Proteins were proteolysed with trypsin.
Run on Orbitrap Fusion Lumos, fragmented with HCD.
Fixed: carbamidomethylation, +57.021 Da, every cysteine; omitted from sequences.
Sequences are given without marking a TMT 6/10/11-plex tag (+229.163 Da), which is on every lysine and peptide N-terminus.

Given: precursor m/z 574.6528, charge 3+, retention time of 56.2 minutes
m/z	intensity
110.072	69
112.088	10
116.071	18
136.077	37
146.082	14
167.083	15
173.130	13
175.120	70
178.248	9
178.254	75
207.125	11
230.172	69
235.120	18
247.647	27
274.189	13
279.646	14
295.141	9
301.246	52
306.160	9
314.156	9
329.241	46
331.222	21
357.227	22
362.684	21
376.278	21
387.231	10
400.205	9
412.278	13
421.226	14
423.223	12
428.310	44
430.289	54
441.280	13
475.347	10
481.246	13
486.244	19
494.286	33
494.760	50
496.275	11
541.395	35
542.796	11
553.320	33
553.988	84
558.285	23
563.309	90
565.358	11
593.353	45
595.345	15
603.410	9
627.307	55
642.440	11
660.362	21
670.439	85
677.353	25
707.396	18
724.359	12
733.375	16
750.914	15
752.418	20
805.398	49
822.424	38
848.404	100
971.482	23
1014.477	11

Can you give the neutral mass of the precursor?
1720.937 Da [(m/z − 1.00728) × 3].

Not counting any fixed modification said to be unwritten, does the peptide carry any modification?
Yes. Mods: oxidation on M6.

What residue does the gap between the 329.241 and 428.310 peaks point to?
They sit 99.069 apart, and that matches valine (V) (residue mass 99.068).

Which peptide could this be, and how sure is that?
VVLEPM(ox)NPHERR (99%)

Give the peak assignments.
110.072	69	imm(H)
112.088	10	imm(R-NH3)
116.071	18	?
136.077	37	?
146.082	14	?
167.083	15	?
173.130	13	?
175.120	70	y1
178.248	9	?
178.254	75	?
207.125	11	?
230.172	69	whole tag
235.120	18	?
247.647	27	?
274.189	13	?
279.646	14	?
295.141	9	?
301.246	52	a1
306.160	9	?
314.156	9	?
329.241	46	b1
331.222	21	y2
357.227	22	?
362.684	21	?
376.278	21	?
387.231	10	?
400.205	9	?
412.278	13	?
421.226	14	?
423.223	12	?
428.310	44	b2
430.289	54	?
441.280	13	?
475.347	10	?
481.246	13	?
486.244	19	?
494.286	33	?
494.760	50	?
496.275	11	?
541.395	35	b3
542.796	11	?
553.320	33	prec-CH4SO^3+
553.988	84	?
558.285	23	?
563.309	90	?
565.358	11	?
593.353	45	?
595.345	15	?
603.410	9	?
627.307	55	?
642.440	11	a4
660.362	21	?
670.439	85	b4
677.353	25	y5-NH3
707.396	18	?
724.359	12	?
733.375	16	?
750.914	15	?
752.418	20	?
805.398	49	?
822.424	38	?
848.404	100	?
971.482	23	?
1014.477	11	?

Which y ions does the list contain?
y1 and y2.

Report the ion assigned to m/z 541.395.
Identity of m/z 541.395: b3 - the first 3 residues (VVL), charge 1+.

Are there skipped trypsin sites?
Missed cleavages: 1; C-terminal to R11.

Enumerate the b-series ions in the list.
b1, b2, b3 and b4.